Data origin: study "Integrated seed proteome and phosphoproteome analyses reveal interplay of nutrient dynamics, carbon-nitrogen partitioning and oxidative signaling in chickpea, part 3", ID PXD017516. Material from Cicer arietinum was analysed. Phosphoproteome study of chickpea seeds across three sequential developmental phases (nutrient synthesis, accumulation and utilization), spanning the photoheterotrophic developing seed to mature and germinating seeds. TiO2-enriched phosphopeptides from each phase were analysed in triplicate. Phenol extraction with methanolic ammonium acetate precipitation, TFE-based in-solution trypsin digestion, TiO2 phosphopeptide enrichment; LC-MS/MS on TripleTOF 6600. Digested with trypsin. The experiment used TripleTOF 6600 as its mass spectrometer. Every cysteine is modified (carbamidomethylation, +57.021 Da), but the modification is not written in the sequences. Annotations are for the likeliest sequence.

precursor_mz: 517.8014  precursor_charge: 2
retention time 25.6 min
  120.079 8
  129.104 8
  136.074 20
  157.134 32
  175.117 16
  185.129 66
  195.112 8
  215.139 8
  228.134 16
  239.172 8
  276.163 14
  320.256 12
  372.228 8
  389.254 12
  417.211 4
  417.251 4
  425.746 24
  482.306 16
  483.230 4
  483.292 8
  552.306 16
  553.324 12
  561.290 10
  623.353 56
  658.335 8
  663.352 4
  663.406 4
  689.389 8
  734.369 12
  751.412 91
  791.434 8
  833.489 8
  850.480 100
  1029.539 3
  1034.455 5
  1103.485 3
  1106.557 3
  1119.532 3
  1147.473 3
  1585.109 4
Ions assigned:
m/z 175.117: y1
m/z 276.163: y2
m/z 389.254: y3
m/z 552.306: y4
m/z 623.353: y5
m/z 751.412: y6
m/z 850.480: y7
m/z 425.746: y7^2
m/z 185.129: b2
m/z 483.292: b5
m/z 372.228: y3-NH3
m/z 734.369: y6-NH3
m/z 157.134: a2
m/z 215.139: internal LT
m/z 228.134: internal VQ
m/z 136.074: imm(Y)
Candidates:
#1 AIVQAYLTR [99%]
Mods: none | Calculated monoisotopic mass: 1033.5920 Da | Precursor error: -3.7 ppm | Bond coverage: 7 of 8 | Precursor neutral mass: 1033.588 Da